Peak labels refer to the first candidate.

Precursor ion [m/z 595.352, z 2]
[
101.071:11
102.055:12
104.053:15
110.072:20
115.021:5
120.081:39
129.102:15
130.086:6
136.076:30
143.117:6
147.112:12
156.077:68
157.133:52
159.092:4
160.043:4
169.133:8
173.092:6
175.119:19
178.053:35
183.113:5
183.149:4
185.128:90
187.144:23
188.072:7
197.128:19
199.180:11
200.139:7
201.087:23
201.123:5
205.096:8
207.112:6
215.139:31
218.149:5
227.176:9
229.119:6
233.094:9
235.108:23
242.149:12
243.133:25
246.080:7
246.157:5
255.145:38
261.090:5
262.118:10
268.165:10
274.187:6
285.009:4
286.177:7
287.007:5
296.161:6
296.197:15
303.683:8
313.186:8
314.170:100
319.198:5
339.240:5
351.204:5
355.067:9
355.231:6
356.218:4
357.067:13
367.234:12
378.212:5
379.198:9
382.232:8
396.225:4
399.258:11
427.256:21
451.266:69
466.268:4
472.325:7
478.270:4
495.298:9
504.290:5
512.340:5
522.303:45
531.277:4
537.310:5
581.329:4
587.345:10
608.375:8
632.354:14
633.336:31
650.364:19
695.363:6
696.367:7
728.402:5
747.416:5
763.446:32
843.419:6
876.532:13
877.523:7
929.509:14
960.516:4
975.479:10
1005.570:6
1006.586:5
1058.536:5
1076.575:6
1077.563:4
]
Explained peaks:
imm Q 101.07
imm E 102.06
imm H 110.07
y1 156.08
a2 157.13
internal-PV-CO 169.13
internal-AE-CO 173.09
b2 185.13
internal-PV 197.13
internal-LL-CO 199.18
internal-AE 201.09
internal-EL-CO 215.14
internal-LL 227.18
internal-LQ 242.15
internal-EL 243.13
y2 255.15
internal-APV 268.17
a3 286.18
b3-H2O 296.16
internal-PVV 296.20
internal-LQA 313.19
b3 314.17
internal-LLQ 355.23
internal-ELL 356.22
internal-APVV 367.23
internal-QAPV 396.23
a4 399.26
b4 427.26
y4 451.27
y5 522.30
y6-NH3 633.34
y6 650.36
y7 763.45
y8 876.53
y9 1005.57
Candidates:
- LAELLQAPVVH, probability 99%
Modified residues: none
Chemical formula: C55H92N14O15
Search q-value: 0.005
Precursor neutral mass: 1188.689 Da
Specificity: one end was not made by the enzyme

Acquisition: Protease used: trypsin. Instrument of acquisition: Q Exactive.